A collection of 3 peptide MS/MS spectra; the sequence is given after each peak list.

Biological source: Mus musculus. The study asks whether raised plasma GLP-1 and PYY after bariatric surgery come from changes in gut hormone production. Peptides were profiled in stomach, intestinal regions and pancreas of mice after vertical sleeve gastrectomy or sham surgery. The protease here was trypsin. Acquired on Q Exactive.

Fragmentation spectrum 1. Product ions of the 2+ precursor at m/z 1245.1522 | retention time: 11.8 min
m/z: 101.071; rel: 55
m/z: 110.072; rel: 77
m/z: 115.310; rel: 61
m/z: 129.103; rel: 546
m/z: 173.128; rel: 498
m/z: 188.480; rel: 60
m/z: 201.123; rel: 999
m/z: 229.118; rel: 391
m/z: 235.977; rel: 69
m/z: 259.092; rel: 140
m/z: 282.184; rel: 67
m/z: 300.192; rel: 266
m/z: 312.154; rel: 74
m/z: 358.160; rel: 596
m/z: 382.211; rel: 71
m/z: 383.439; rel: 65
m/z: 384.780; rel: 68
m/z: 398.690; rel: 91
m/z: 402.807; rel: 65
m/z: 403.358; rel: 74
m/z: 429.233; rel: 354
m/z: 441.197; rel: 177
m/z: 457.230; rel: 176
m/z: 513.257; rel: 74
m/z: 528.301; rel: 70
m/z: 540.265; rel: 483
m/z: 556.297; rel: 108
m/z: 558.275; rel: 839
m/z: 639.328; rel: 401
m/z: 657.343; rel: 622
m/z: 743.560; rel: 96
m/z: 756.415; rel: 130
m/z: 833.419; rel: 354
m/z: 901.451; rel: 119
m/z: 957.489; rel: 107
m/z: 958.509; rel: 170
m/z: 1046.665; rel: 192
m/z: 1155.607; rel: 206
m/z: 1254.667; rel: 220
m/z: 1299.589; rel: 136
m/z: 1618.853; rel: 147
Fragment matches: 201.123 b2 | 558.275 b5 | 657.343 b6 | 358.160 int VEE | 173.128 a2 | 540.265 b5-H2O | 639.328 b6-H2O | 229.118 int VE | 429.233 b4 | 833.419 y7 | 300.192 b3 | 1155.607 b11 | 457.230 int VVEE | 1618.853 y15 | 259.092 int EE | 756.415 b7 | 957.489 b18²⁺ | 282.184 b3-H2O
Leading candidate: TVVEEVVDGKVVSSEVKEIEESV
How sure: 90%
Could also be: -
Precursor mass error: +4.1 ppm
Protein match: Keratin, type I cytoskeletal 20 (Krt20, Q9D312)
Order not fixed by the main ion series: T1-V2, G9-V11, V12-V16, K17-E18, I19-V23

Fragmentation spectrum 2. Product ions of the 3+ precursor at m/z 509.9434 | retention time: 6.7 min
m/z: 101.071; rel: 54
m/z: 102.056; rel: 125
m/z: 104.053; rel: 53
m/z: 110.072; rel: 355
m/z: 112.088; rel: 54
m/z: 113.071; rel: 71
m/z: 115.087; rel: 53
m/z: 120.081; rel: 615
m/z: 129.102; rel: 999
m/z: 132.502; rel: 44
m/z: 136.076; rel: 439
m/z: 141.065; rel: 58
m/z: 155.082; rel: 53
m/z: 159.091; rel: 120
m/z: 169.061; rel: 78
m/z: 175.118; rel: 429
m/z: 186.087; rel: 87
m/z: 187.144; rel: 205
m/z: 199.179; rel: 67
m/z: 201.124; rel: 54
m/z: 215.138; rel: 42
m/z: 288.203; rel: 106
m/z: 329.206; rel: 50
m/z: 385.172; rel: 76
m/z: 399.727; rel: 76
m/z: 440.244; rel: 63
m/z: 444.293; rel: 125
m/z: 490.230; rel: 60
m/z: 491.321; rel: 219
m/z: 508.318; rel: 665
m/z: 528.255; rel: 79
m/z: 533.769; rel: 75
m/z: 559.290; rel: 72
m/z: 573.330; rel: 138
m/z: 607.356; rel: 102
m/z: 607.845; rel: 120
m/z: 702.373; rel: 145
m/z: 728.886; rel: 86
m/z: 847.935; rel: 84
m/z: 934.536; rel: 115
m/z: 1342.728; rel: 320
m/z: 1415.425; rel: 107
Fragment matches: 175.118 y1 | 1342.728 y11 | 702.373 y6 | 573.330 y5 | 444.293 y4 | 102.056 E immonium | 288.203 y2 | 607.356 y10²⁺ | 186.087 b2 | 728.886 y12²⁺ | 169.061 b2-NH3 | 399.727 y7-NH3²⁺ | 533.769 b9-H2O²⁺ | 112.088 R-NH3 immonium
Leading candidate: ANEERLLEEGVLR
How sure: 99%
Could also be: -
Precursor mass error: +2.0 ppm
Protein match: Pyridoxal-dependent decarboxylase domain-containing protein 1 (Pdxdc1, Q99K01)
Order not fixed by the main ion series: E4-L7, G10-V11

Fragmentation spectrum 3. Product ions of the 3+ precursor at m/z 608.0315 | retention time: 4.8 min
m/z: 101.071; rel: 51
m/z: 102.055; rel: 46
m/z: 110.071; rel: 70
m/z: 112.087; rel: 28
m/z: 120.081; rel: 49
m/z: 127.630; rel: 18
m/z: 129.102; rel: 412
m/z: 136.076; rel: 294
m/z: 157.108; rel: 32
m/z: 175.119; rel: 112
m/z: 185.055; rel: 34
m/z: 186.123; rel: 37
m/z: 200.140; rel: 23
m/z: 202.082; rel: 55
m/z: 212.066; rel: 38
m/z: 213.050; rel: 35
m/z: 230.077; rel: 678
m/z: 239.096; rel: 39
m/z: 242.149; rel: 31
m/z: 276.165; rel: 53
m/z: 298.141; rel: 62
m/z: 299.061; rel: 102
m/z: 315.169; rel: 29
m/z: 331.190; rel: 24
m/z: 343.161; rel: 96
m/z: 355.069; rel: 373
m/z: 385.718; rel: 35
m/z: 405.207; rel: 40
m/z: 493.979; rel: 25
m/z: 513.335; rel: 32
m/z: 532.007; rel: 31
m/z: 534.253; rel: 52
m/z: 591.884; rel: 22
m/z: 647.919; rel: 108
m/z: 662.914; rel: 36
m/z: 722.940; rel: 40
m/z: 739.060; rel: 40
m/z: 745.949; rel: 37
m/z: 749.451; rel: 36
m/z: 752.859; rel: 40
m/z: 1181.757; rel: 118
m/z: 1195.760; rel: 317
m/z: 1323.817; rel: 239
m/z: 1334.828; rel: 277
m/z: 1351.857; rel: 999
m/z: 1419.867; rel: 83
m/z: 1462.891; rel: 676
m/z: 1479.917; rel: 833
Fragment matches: 1351.857 y12 | 1479.917 y13 | 230.077 b2 | 1462.891 y13-NH3 | 1334.828 y12-NH3 | 1181.757 y10 | 175.119 y1 | 647.919 y11²⁺ | 343.161 b3 | 202.082 a2 | 101.071 Q immonium | 212.066 b2-H2O | 213.050 b2-NH3 | 157.108 y1-H2O | 242.149 int IQ | 315.169 a3 | 112.087 R-NH3 immonium | 493.979 y13³⁺
Leading candidate: DNIQGITKPAIRRLAR
How sure: 90%
Could also be: -
Precursor mass error: +1.6 ppm
Protein match: Histone H4 (H4c1, P62806)
Order not fixed by the main ion series: D1-N2, T7-A15